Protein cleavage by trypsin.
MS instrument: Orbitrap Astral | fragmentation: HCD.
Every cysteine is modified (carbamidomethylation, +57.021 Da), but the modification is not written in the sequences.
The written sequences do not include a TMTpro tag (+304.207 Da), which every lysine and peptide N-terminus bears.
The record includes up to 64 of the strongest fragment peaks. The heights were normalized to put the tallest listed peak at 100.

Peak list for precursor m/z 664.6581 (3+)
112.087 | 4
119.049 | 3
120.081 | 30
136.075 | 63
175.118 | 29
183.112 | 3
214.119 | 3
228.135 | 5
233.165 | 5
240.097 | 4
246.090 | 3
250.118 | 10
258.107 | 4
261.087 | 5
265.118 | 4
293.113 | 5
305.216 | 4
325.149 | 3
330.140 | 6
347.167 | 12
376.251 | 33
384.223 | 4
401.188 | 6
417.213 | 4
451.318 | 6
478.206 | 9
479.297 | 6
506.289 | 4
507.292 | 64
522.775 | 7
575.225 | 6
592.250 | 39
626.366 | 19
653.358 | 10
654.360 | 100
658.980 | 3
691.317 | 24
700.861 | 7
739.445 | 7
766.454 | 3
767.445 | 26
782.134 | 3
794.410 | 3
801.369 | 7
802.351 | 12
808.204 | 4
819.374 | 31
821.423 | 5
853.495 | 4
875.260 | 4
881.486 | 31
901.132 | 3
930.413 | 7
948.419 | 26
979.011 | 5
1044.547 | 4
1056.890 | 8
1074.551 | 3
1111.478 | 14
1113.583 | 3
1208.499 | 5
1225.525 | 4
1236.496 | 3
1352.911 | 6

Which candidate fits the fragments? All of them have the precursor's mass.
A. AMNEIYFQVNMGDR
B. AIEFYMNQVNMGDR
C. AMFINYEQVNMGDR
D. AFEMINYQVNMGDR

Answer C: AMFINYEQVNMGDR. Number of matched b and y ions: 8 for A, 7 for B, 15 for C and 7 for D.

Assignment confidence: 99%
Peak identities: 112.087 [immonium R-NH3]; 120.081 [immonium F]; 136.075 [immonium Y]; 175.118 [y1]; 214.119 [internal-VN]; 228.135 [internal-IN]; 240.097 [internal-EQ-H2O]; 246.090 [internal-NM]; 258.107 [internal-EQ]; 265.118 [internal-YE-CO]; 293.113 [internal-YE]; 305.216 [intact tag]; 330.140 [y3-NH3]; 347.167 [y3]; 376.251 [b1]; 401.188 [y7-H2O++]; 478.206 [y4]; 479.297 [a2]; 507.292 [b2]; 575.225 [y5-NH3]; 592.250 [y5]; 626.366 [a3]; 654.360 [b3]; 658.980 [precursor-NH3+++]; 691.317 [y6]; 739.445 [a4]; 767.445 [b4]; 801.369 [y7-H2O]; 802.351 [y7-NH3]; 819.374 [y7]; 853.495 [a5]; 881.486 [b5]; 930.413 [y8-H2O]; 948.419 [y8]; 1044.547 [b6]; 1111.478 [y9]; 1208.499 [y10-NH3]; 1225.525 [y10]